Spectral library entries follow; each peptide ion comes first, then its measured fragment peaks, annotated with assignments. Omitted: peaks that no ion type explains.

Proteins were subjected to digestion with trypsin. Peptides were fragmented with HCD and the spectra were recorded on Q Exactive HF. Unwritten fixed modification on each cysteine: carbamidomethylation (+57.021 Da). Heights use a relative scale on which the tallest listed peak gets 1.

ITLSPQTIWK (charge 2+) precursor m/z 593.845
129.102 / 0.097 (y1-H2O)
147.113 / 0.092 (y1)
173.128 / 0.096 (int LS-CO)
187.144 / 1.000 (a2)
197.129 / 0.529 (b2-H2O)
201.123 / 0.083 (int LS)
215.139 / 0.793 (b2)
284.158 / 0.073 (int TLS-H2O)
302.171 / 0.182 (int TLS)
309.153 / 0.054 (int PQT-H2O)
310.211 / 0.392 (b3-H2O)
327.166 / 0.060 (int PQT)
333.190 / 0.176 (y2)
386.719 / 0.217 (y6++)
440.251 / 0.065 (int PQTI)
446.276 / 0.056 (y3)
584.839 / 0.066 (precursor-H2O++)
772.439 / 0.968 (y6)
859.466 / 0.774 (y7)
972.554 / 0.896 (y8)
1073.591 / 0.355 (y9)
Confidence: high, 99%

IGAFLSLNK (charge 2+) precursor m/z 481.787
120.081 / 0.421 (imm. F)
129.102 / 0.369 (y1-H2O)
147.112 / 0.167 (y1)
171.113 / 0.521 (b2)
201.124 / 0.051 (int LS)
242.149 / 0.242 (b3)
261.156 / 0.215 (y2)
276.134 / 0.073 (int GAF)
357.210 / 0.057 (y3-NH3)
361.223 / 0.067 (y6++)
461.273 / 0.401 (y4)
557.331 / 0.238 (y5-NH3)
574.357 / 0.304 (y5)
704.393 / 0.048 (y6-NH3)
721.421 / 0.323 (y6)
792.456 / 0.241 (y7)
849.483 / 1.000 (y8)
Confidence: high, 99%

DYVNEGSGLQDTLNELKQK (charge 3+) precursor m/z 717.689
129.102 / 0.061 (y1-H2O)
136.076 / 0.241 (imm. Y)
147.113 / 0.046 (y1)
200.139 / 0.071 (int LN-CO)
214.119 / 0.038 (int VN)
216.100 / 0.038 (int NE-CO)
217.082 / 0.039 (int DT)
228.134 / 0.035 (int LN)
244.095 / 0.052 (int NE)
251.103 / 1.000 (a2)
258.146 / 0.055 (y2-NH3)
275.172 / 0.050 (y2)
279.098 / 0.645 (b2)
378.167 / 0.046 (b3)
403.266 / 0.044 (y3)
765.914 / 0.270 (y14++)
821.426 / 0.069 (y15-H2O++)
830.430 / 0.166 (y15++)
878.943 / 0.068 (y16-NH3++)
887.450 / 0.249 (y16++)
1088.599 / 0.062 (y9)
1216.648 / 0.056 (y10)
Confidence: high, 99%

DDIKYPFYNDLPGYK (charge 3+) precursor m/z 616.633
120.081 / 0.249 (imm. F)
129.102 / 0.286 (y1-H2O)
136.076 / 1.000 (imm. Y)
147.112 / 0.140 (y1)
203.065 / 0.062 (a2)
231.061 / 0.105 (b2)
318.144 / 0.037 (int PGY)
367.196 / 0.047 (y3)
464.250 / 0.714 (y4)
577.335 / 0.176 (y5)
635.302 / 0.317 (b5)
692.363 / 0.242 (y6)
806.408 / 0.295 (y7)
879.420 / 0.230 (b7)
952.448 / 0.037 (y8-NH3)
969.465 / 0.048 (y8)
1213.591 / 0.064 (y10)
Confidence: high, 99%